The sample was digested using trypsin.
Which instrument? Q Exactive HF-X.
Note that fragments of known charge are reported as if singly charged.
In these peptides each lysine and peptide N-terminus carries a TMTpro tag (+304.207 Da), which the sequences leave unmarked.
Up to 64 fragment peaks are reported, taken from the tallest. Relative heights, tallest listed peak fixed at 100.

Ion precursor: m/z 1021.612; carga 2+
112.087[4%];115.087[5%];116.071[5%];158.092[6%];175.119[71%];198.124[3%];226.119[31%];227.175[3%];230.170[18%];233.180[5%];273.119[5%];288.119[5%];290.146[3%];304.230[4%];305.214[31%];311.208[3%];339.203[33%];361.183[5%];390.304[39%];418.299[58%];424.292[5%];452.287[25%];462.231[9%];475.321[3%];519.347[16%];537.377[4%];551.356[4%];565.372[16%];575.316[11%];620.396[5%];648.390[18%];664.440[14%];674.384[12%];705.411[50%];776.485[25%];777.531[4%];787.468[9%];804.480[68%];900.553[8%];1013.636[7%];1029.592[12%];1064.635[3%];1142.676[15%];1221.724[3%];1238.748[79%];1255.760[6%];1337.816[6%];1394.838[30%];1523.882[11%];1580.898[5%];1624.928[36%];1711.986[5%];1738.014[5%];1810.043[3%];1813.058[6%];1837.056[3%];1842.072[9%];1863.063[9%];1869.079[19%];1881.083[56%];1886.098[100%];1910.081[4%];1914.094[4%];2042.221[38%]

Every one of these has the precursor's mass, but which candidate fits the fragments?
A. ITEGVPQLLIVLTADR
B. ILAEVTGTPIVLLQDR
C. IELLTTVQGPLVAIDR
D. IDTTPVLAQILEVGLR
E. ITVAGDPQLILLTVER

Select A (ITEGVPQLLIVLTADR). Matching the b and y ions to the spectrum gives 22 for A, 4 for B, 4 for C, 3 for D and 5 for E.

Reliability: 99%
Marked peaks:
y11 1238.748
y1 175.119
b5 804.480
b1 418.299
b4 705.411
a1 390.304
prec 2042.221
y15 1624.928
int(PQL) 339.203
intact tag 305.214
int(PQ) 226.119
y13 1394.838
int(PQLL) 452.287
a5 776.485
b3 648.390
int(PQLLI) 565.372
b2 519.347
b8 1142.676
int(PQLLIV) 664.440
b7 1029.592
y6 674.384
y5 575.316
y14 1523.882
y4 462.231
y7 787.468
y8 900.553
y9 1013.636
b9 1255.760
y1-NH3 158.092
y12 1337.816
y3 361.183
a3 620.396
y2-NH3 273.119
int(TEG) 288.119
Imm-R-NH3 112.087
y2 290.146
int(LL) 227.175
int(PQ-CO) 198.124
y11-NH3 1221.724